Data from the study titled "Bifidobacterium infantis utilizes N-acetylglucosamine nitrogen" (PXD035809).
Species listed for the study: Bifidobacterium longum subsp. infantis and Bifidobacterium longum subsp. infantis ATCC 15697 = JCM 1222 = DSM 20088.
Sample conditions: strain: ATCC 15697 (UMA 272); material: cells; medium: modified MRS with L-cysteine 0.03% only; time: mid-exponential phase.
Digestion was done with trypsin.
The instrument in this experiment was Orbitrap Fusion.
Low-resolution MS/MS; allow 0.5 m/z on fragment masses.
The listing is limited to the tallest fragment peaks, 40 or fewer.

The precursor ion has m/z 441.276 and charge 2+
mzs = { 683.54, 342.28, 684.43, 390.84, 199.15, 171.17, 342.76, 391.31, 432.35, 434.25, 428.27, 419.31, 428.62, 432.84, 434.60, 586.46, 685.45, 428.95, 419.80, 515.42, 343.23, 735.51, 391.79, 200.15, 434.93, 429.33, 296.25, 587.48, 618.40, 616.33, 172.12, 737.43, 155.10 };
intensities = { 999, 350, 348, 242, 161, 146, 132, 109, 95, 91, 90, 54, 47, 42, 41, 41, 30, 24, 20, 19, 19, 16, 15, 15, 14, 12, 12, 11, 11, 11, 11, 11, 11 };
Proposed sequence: TPPAAALLK
How sure: high, 99%
Modified residues: none
Formula: C41H72N10O11
Explained intensity: 74%
Neutral mass: 880.537 Da
Residues the ladder does not order: A4-L8
Peak annotations: 171.17 (a2), 199.15 (b2), 342.28 (y7++), 390.84 (y8++), 432.35 (precursor-H2O++), 586.46 (y6), 587.48 (y6 isotope), 683.54 (y7), 684.43 (y7 isotope), 735.51 (b8)